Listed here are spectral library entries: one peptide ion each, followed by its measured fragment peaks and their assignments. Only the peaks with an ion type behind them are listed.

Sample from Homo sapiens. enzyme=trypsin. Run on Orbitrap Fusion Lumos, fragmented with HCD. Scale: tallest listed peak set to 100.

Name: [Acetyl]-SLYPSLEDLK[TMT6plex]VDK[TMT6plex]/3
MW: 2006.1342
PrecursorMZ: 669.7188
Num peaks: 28
136.075 70 immonium Y
157.097 5 int PS-CO
167.081 4 int PS-H2O
173.128 4 int SL-CO
185.091 7 int PS
201.123 4 int SL
215.139 5 a2
225.123 23 b2-H2O
230.170 35 tag ion
243.134 7 b2
376.276 46 y1
474.319 7 y4++
491.302 8 y2
530.860 25 y5++
534.658 4 y10+++
542.247 4 int PSLED
588.374 12 y6++
590.369 9 y3
643.894 3 y7-H2O++
652.895 16 y7++
653.397 18 y7++ M+1
709.438 11 y8++
709.936 14 y8++ M+1
752.953 21 y9++
753.455 23 y9++ M+1
792.966 4 y10-NH3++
801.479 60 y10++
801.981 100 y10++ M+1
Posterior probability: 0.99

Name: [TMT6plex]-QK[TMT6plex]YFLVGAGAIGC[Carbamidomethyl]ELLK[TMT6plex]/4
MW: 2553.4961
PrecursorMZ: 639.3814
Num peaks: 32
120.080 7 immonium F
133.043 4 immonium C(cam)
218.059 5 int GC[Carbamidomethyl]
230.170 10 tag ion
262.085 2 int C[Carbamidomethyl]E-CO
290.080 7 int C[Carbamidomethyl]E
347.102 7 int GC[Carbamidomethyl]E
376.276 68 y1
403.167 2 int C[Carbamidomethyl]EL
439.779 2 b3++
460.187 2 int IGC[Carbamidomethyl]E
489.360 73 y2
513.313 10 b4++
569.855 21 b5++
602.444 29 y3
619.390 25 b6++
647.901 24 b7++
683.419 20 b8++
711.930 87 b9++
713.474 4 y4-H2O
731.486 14 y4
747.448 100 b10++
803.990 18 b11++
832.501 13 b12++
891.517 5 y5
912.514 3 b13++
948.538 11 y6
977.036 8 b14++
1025.620 3 b4
1138.696 4 b5
1237.771 4 b6
1493.892 2 b10
Posterior probability: 0.99